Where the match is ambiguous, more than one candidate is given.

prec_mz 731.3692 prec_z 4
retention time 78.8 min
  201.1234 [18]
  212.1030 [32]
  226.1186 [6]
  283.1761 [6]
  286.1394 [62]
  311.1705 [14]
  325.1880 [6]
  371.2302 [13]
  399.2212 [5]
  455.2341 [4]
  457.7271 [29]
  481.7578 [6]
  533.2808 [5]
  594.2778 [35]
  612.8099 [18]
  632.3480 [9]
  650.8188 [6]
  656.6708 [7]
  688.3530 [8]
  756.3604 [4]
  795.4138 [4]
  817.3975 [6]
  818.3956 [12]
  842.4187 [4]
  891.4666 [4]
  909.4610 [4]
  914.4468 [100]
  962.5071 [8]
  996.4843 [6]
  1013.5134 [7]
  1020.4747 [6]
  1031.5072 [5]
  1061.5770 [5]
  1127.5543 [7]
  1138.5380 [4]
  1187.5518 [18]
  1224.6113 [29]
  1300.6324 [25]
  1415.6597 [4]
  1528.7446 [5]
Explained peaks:
* 688.3530 = y5
* 817.3975 = y6 +E
* 914.4468 = y7 +P
* 457.7271 = y7^2
* 1013.5134 = y8 +V
* 1127.5543 = y9 +N
* 1224.6113 = y10 +P
* 612.8099 = y10^2
* 996.4843 = y16^2
* 286.1394 = b3 +GLD
* 399.2212 = b4 +I
* 371.2302 = a4
* 212.1030 = internal PN
* 226.1186 = internal PQ
* 311.1705 = internal PNV
* 325.1880 = internal PQV
* 533.2808 = internal PQVAH
* 632.3480 = internal PQVAHV
Interpretation: GLDIPQVAHVYNYDLPNVPENYVHR [probable]
PTMs: none; Formula: C133H196N36O39; Precursor mass error: +0.6 ppm; Share of listed intensity explained: 65%; Cleavages seen: 9 of 24; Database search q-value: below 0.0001; Observed mass: 2921.448 Da

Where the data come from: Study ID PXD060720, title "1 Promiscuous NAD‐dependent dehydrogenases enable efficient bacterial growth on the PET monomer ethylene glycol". Species: Paracoccus denitrificans SD1. Sample details: material: cells. Protease used: trypsin. Mass spectrometer Orbitrap Exploris 480, fragmentation HCD.